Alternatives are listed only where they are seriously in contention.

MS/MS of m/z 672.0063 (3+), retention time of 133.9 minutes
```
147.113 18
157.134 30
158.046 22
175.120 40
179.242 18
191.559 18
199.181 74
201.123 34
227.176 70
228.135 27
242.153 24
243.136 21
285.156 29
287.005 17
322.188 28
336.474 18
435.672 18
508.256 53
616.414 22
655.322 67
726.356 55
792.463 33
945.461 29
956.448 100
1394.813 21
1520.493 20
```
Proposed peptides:
1. LLGGGIESM(ox)AITEAFGEFR (fairly confident, 90%)
Chemical formula: C89H140N22O29S; Intensity explained: 65%; Bond coverage: 8 of 18; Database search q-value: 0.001; Protein's organism: Mus musculus; Neutral mass: 2012.997 Da; Stretches of unproven order: G3-A10, T12-E13, G16-E17
Assigned peaks: y(1) 175.120; y(2) 322.188; y(4) 508.256; y(5) 655.322; y(6) 726.356; y(8) 956.448; b(2) 227.176; b(10) 945.461; a(2) 199.181; int LGG 228.135; int IE 243.136; int LGGG 285.156

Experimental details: Taxon: Mus musculus. Protease: trypsin. The measurements used Q Exactive Plus as the mass spectrometer and HCD for fragmentation.